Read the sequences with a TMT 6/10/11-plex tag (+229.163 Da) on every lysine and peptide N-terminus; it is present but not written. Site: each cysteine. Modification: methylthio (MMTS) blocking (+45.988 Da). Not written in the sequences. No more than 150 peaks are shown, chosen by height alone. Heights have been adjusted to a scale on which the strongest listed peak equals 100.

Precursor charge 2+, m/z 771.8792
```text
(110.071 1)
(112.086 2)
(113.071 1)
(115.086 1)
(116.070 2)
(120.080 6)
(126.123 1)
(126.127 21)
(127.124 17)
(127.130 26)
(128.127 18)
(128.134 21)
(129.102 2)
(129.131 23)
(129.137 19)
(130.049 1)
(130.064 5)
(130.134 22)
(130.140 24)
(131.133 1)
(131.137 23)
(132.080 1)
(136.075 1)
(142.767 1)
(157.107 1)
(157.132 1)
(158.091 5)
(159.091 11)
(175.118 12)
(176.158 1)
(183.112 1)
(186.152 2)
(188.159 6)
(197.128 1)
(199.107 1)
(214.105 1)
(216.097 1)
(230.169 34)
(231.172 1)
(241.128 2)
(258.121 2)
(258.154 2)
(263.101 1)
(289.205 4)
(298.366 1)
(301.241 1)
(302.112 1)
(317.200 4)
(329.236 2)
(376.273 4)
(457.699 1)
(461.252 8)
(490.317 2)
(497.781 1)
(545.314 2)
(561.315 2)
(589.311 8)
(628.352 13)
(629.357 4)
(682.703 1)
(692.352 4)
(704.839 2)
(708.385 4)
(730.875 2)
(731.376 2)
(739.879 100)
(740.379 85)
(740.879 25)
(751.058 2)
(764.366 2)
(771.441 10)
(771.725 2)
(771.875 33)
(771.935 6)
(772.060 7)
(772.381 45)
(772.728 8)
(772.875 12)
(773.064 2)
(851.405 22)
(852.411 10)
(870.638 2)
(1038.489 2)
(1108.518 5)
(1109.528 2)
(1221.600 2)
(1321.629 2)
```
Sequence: SGSQFDWALM[Oxidation]R
Estimated confidence: confident
Error: -4.0 ppm
Bond coverage: 7 of 10
From protein: Leucine-rich PPR motif-containing protein, mitochondrial (Lrpprc, Q5SGE0)
Position in protein: 78-88
Protein's organism: Rattus norvegicus
Residues whose order the peaks leave open: G2-S3, F5-D6, W7-A8
Annotation:
112.09  imm(R-NH3)
120.08  imm(F)
126.12  reporter
126.13  reporter
127.12  reporter
127.13  reporter
128.13  reporter
128.13  reporter
129.13  reporter
129.14  reporter
130.13  reporter
130.14  reporter
131.13  reporter
131.14  reporter
157.11  y1-H2O
158.09  y1-NH3
159.09  imm(W)
175.12  y1
230.17  whole tag
231.17  whole tag iso1
258.15  y2-CH4SO
289.21  a1
317.20  b1
461.25  b3
561.32  a4
589.31  b4
628.35  y5-CH4SO
629.36  y5-CH4SO iso1
692.35  y5
739.88  p-CH4SO++
740.38  p-CH4SO++ iso1
740.88  p-CH4SO++ iso2
771.88  p++
772.38  p++ iso1
772.88  p++ iso2
851.41  b6
852.41  b6 iso1
1108.52  b8
1109.53  b8 iso1
1221.60  b9

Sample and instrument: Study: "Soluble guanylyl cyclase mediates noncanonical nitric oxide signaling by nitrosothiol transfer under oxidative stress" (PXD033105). The study's record names Mus musculus and Rattus norvegicus. The digest was prepared with trypsin. The experiment used Q Exactive HF as its mass spectrometer.